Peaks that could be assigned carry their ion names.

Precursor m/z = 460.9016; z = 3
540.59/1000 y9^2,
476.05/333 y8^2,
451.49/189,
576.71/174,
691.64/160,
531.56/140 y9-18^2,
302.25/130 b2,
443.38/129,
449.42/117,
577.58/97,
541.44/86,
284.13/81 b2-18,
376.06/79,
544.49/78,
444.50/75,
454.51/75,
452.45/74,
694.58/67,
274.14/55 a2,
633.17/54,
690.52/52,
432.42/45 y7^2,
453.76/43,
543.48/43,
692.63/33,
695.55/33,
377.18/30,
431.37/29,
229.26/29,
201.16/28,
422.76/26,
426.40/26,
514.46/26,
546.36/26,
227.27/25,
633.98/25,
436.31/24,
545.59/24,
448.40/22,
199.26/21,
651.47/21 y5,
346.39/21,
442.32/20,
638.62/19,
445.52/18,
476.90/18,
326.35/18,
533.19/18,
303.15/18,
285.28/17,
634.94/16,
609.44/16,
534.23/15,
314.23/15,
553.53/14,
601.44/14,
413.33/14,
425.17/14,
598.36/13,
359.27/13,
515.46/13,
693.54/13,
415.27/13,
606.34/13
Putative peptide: DWESLVHPLER
Probability: 0.98
Competing matches: none
Modified residues: none; Elemental formula: C62H93N17O19; Mass error: -0.3 ppm; Bonds covered: 4 of 10; Order not shown by the fragments: D1-W2, L5-V6, H7-R11

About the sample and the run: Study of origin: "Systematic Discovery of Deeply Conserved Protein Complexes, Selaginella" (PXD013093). Organism(s): Selaginella moellendorffii. The sample: run type: fraction series; material: green tissue; extract: native protein extract, size exclusion chromatography; fraction: SEC fraction 20. Digest: trypsin. Instrument: Orbitrap Fusion Lumos. Low-resolution MS/MS; allow 0.5 m/z on fragment masses.